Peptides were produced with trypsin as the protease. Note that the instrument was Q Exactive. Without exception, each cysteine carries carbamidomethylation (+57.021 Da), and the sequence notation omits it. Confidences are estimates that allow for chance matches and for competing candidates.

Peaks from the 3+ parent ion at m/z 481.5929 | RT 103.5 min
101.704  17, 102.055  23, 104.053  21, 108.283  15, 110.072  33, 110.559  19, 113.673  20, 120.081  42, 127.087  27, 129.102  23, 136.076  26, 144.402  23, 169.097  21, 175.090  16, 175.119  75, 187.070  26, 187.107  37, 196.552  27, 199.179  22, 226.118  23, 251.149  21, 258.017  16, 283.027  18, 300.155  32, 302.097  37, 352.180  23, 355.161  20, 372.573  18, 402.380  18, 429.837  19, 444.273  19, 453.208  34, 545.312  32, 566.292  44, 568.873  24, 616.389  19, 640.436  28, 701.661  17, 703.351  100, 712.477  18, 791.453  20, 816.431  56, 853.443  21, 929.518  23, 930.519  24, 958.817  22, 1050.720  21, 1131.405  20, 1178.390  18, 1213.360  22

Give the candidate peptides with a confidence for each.
VDGEILLHLYDR
P(correct): 0.99

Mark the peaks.
102.055 (imm(E)); 110.072 (imm(H)); 136.076 (imm(Y)); 175.119 (y1); 187.107 (a2); 300.155 (int. GEI); 302.097 (int. DGE); 352.180 (y5++); 453.208 (y3); 566.292 (y4); 703.351 (y5); 816.431 (y6); 929.518 (y7); 930.519 (y7 M+1)

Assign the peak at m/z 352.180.
The identity of the m/z 352.180 peak is y5++: the last 5 residues (HLYDR), charge 2+.

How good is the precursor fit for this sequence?
With a calculated m/z of 481.5928, the error comes to +0.2 ppm.

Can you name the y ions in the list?
y1, y3, y4, y5, y6 and y7.

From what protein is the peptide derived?
Asparagine synthetase [glutamine-hydrolyzing] (ASNS, A0A671WEI7), residues 96 to 107.